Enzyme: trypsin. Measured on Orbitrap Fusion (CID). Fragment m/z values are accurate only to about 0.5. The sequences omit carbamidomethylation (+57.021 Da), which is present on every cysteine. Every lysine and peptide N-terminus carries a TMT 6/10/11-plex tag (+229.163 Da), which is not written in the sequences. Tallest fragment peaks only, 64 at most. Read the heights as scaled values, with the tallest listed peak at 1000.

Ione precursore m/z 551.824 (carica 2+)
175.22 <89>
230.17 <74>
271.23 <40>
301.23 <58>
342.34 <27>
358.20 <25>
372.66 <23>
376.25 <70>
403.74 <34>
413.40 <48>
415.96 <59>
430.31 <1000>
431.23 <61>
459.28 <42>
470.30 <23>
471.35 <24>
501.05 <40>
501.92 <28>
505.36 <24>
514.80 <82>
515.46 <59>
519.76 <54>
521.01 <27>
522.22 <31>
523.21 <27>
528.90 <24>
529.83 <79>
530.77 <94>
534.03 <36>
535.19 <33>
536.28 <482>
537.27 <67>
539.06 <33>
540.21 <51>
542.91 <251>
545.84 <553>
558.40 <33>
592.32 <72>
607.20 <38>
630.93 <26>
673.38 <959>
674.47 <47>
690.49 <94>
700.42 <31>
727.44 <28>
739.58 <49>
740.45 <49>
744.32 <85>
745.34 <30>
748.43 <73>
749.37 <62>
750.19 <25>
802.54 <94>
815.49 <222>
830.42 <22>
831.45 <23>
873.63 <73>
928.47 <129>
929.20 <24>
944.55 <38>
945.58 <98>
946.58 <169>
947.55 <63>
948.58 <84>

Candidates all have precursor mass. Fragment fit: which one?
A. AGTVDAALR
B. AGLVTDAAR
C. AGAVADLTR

A
Match counts for b and y ions: 11 for A, 7 for B and 7 for C.

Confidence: 0.99
Identified fragments: 175.22 (y(1)); 430.31 (y(4)); 802.54 (y(8)); 301.23 (b(1)); 358.20 (b(2)); 459.28 (b(3)); 558.40 (b(4)); 673.38 (b(5)); 744.32 (b(6)); 815.49 (b(7)); 928.47 (b(8)); 271.23 (y(2)-NH3); 342.34 (y(3)-NH3); 542.91 (parent-H2O++); 674.47 (b(5) 13C)